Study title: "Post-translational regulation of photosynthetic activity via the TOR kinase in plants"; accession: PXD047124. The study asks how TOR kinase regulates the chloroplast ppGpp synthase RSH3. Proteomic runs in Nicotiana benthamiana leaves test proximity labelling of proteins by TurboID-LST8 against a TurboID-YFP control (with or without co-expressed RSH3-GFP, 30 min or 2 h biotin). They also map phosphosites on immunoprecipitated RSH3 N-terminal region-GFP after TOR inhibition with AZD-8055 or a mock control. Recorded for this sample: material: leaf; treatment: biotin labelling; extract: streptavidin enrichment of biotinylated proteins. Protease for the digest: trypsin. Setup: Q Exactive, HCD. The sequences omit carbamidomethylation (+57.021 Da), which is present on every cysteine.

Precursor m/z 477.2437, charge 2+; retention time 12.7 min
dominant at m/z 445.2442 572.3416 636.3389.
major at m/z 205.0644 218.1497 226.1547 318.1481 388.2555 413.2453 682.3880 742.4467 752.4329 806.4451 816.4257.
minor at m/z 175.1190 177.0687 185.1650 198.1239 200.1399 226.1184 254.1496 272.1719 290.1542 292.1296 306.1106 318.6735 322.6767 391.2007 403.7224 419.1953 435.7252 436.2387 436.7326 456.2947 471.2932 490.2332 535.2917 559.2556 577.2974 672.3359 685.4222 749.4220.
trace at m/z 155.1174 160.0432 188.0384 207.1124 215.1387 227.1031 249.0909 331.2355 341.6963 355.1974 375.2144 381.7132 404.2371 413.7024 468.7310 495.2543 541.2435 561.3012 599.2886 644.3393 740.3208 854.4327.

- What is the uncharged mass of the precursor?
  952.473 Da [(m/z − 1.00728) × 2].

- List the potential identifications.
  M[+15.9949]GITM[+15.9949]GIAK (confidence 99%)

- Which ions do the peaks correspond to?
  177.0687 a2, 200.1399 y2-H2O, 205.0644 b2, 218.1497 y2, 254.1496 b3-CH4SO, 290.1542 a3, 306.1106 int(TM[+15.9949]G), 318.1481 b3, 318.6735 y6++, 331.2355 y3, 355.1974 b4-CH4SO, 375.2144 y7++, 388.2555 y4, 391.2007 a4, 403.7224 y8++, 419.1953 b4, 445.2442 p-CH4SO++, 468.7310 p-NH3++, 471.2932 y5-CH4SO, 535.2917 y5, 559.2556 b6-CH4SO, 572.3416 y6-CH4SO, 636.3389 y6, 672.3359 b7-CH4SO, 685.4222 y7-CH4SO, 742.4467 y8-CH4SO, 749.4220 y7, 806.4451 y8

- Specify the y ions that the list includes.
  y2, y3, y4, y5, y6, y7 and y8.

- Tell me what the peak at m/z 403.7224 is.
  m/z: 403.7224 | Ion: y8++ | Description: the last 8 residues (GITMGIAK), charge 2+

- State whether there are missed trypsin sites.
  Count: 0.

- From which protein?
  non-specific serine/threonine protein kinase (LOC104244823, A0A1U7YIH3, Nicotiana sylvestris), residues 553 to 561 (other genes whose proteins hold it: 2).